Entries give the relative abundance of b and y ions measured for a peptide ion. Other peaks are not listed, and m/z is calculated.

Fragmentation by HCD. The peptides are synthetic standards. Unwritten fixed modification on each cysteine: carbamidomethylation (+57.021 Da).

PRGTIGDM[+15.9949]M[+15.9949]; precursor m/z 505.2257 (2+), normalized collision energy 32
	166.053; 67 "y1+"
	254.161; 11 "b2+"
	311.183; 2 "b3+"
	313.089; 27 "y2+"
	349.185; 21 "b7++"
	412.230; 12 "b4+"
	422.703; 9 "b8++"
	428.116; 4 "y3+"
	485.137; 6 "y4+"
	525.314; 27 "b5+"
	582.336; 21 "b6+"
	598.221; 2 "y5+"
	697.363; 100 "b7+"
	844.398; 25 "b8+"
	912.391; 2 "y8+"

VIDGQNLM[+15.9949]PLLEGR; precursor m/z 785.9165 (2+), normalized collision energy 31
	175.119; 3 "y1+"
	213.160; 12 "b2+"
	232.140; 19 "y2+"
	328.187; 5 "b3+"
	361.183; 18 "y3+"
	385.208; 2 "b4+"
	474.267; 16 "y4+"
	513.267; 3 "b5+"
	587.351; 3 "y5+"
	627.310; 4 "b6+"
	684.404; 100 "y6+"
	736.382; 3 "y13++"
	740.394; 5 "b7+"
	831.439; 28 "y7+"
	887.429; 3 "b8+"
	944.523; 13 "y8+"
	1058.566; 17 "y9+"
	1186.625; 3 "y10+"
	1243.646; 6 "y11+"
	1358.673; 19 "y12+"

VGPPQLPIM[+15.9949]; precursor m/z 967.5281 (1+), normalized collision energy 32
	166.053; 9 "y1+"
	254.150; 9 "b3+"
	279.137; 5 "y2+"
	351.203; 9 "b4+"
	376.190; 70 "y3+"
	479.261; 40 "b5+"
	489.274; 19 "y4+"
	592.345; 100 "b6+"
	689.398; 9 "b7+"
	714.385; 10 "y6+"
	802.482; 11 "b8+"

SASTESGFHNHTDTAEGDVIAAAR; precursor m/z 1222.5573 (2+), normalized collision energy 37
	159.076; 12 "b2+"
	175.119; 44 "y1+"
	246.108; 6 "b3+"
	246.156; 16 "y2+"
	317.193; 14 "y3+"
	388.230; 31 "y4+"
	501.314; 17 "y5+"
	600.383; 100 "y6+"
	620.252; 6 "b7+"
	715.410; 6 "y7+"
	772.431; 40 "y8+"
	839.401; 14 "y16++"
	901.474; 16 "y9+"
	904.380; 20 "b9+"
	922.870; 14 "b18++"
	972.511; 22 "y10+"
	1018.422; 26 "b10+"
	1073.559; 75 "y11+"
	1155.481; 9 "b11+"
	1188.585; 38 "y12+"
	1289.633; 56 "y13+"
	1371.556; 7 "b13+"
	1426.692; 48 "y14+"
	1540.735; 35 "y15+"
	1677.794; 7 "y16+"
	1844.732; 6 "b18+"

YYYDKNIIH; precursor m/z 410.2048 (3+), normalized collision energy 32
	156.077; 100 "y1+"
	269.161; 25 "y2+"
	312.695; 7 "y5++"
	327.134; 7 "b2+"
	370.208; 8 "y6++"
	382.245; 6 "y3+"
	451.740; 16 "y7++"
	496.288; 12 "y4+"
	533.272; 8 "y8++"
	624.383; 10 "y5+"
	739.410; 20 "y6+"
	902.473; 5 "y7+"

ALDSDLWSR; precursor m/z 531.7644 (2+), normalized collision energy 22
	175.119; 2 "y1+"
	185.128; 38 "b2+"
	262.151; 7 "y2+"
	300.155; 12 "b3+"
	387.187; 3 "b4+"
	439.704; 2 "y7++"
	448.230; 13 "y3+"
	496.246; 8 "y8++"
	502.214; 5 "b5+"
	561.314; 9 "y4+"
	615.298; 3 "b6+"
	676.341; 10 "y5+"
	763.373; 23 "y6+"
	801.378; 2 "b7+"
	878.400; 100 "y7+"
	991.484; 1 "y8+"

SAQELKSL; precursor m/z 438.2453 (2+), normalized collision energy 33
	132.102; 35 "y1+"
	159.076; 89 "b2+"
	219.134; 40 "y2+"
	230.660; 3 "y4++"
	287.135; 16 "b3+"
	347.229; 100 "y3+"
	359.211; 6 "y6++"
	394.729; 2 "y7++"
	416.178; 16 "b4+"
	460.313; 44 "y4+"
	529.262; 6 "b5+"
	589.356; 34 "y5+"
	657.357; 3 "b6+"
	717.414; 17 "y6+"
	744.389; 5 "b7+"
	788.451; 2 "y7+"

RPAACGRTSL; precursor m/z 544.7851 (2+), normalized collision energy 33
	132.102; 8 "y1+"
	219.134; 17 "y2+"
	254.161; 4 "b2+"
	320.182; 4 "y3+"
	325.198; 2 "b3+"
	385.198; 27 "b7++"
	396.235; 8 "b4+"
	418.208; 10 "y8++"
	435.722; 9 "b8++"
	466.735; 24 "y9++"
	479.238; 33 "b9++"
	533.304; 5 "y5+"
	556.266; 8 "b5+"
	613.287; 10 "b6+"
	693.335; 6 "y6+"
	764.372; 12 "y7+"
	835.409; 20 "y8+"
	932.462; 100 "y9+"

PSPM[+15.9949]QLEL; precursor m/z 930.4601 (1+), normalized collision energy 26
	429.180; 9 "b4+"
	502.287; 4 "y4+"
	557.239; 15 "b5+"
	649.323; 1 "y5+"
	670.323; 37 "b6+"
	746.375; 100 "y6+"
	799.365; 34 "b7+"
	833.407; 6 "y7+"

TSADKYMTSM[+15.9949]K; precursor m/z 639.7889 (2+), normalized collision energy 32
	147.113; 58 "y1+"
	189.087; 99 "b2+"
	260.124; 12 "b3+"
	294.148; 39 "y2+"
	375.151; 55 "b4+"
	381.180; 47 "y3+"
	452.717; 26 "y7++"
	482.228; 50 "y4+"
	503.246; 21 "b5+"
	510.230; 22 "y8++"
	545.749; 57 "y9++"
	589.265; 72 "y10++"
	613.268; 67 "y5+"
	666.309; 47 "b6+"
	776.332; 100 "y6+"
	797.350; 41 "b7+"
	898.398; 20 "b8+"
	904.427; 44 "y7+"
	985.430; 16 "b9+"
	1019.454; 44 "y8+"
	1090.491; 40 "y9+"
	1132.465; 2 "b10+"

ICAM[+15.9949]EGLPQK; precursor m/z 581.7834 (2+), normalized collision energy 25
	147.113; 10 "y1+"
	274.122; 63 "b2+"
	275.171; 4 "y2+"
	345.159; 11 "b3+"
	372.224; 92 "y3+"
	445.226; 4 "y8++"
	485.308; 5 "y4+"
	492.194; 5 "b4+"
	525.241; 74 "y9++"
	542.330; 15 "y5+"
	621.237; 4 "b5+"
	671.372; 14 "y6+"
	678.259; 16 "b6+"
	791.343; 26 "b7+"
	818.408; 22 "y7+"
	889.445; 100 "y8+"
	1016.454; 3 "b9+"
	1049.475; 24 "y9+"

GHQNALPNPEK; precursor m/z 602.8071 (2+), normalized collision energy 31
	147.113; 13 "y1+"
	195.088; 100 "b2+"
	276.155; 4 "y2+"
	323.146; 25 "b3+"
	373.208; 62 "y3+"
	437.189; 7 "b4+"
	487.251; 6 "y4+"
	508.226; 20 "b5+"
	574.296; 15 "y10++"
	584.304; 81 "y5+"
	621.310; 49 "b6+"
	697.388; 16 "y6+"
	718.363; 1 "b7+"
	768.425; 14 "y7+"
	832.406; 20 "b8+"
	882.468; 38 "y8+"
	1010.527; 45 "y9+"
	1058.501; 4 "b10+"

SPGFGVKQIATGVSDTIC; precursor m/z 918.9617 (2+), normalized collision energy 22
	179.048; 48 "y1+"
	292.133; 25 "y2+"
	389.182; 7 "b4+"
	393.180; 8 "y3+"
	508.207; 5 "y4+"
	545.272; 14 "b6+"
	595.239; 29 "y5+"
	621.846; 13 "b13++"
	665.362; 4 "b14++"
	673.367; 7 "b7+"
	694.308; 4 "y6+"
	722.875; 18 "b15++"
	751.329; 15 "y7+"
	773.399; 100 "b16++"
	798.409; 7 "y15++"
	801.425; 5 "b8+"
	826.919; 11 "y16++"
	829.941; 88 "b17++"
	852.377; 27 "y8+"
	875.446; 7 "y17++"
	914.509; 30 "b9+"
	923.414; 21 "y9+"
	985.547; 29 "b10+"
	1086.594; 23 "b11+"
	1143.616; 5 "b12+"
	1242.684; 46 "b13+"
	1292.651; 7 "y12+"
	1329.716; 8 "b14+"
	1444.743; 9 "b15+"
	1448.741; 4 "y14+"
	1545.791; 13 "b16+"
	1652.831; 3 "y16+"
	1658.875; 4 "b17+"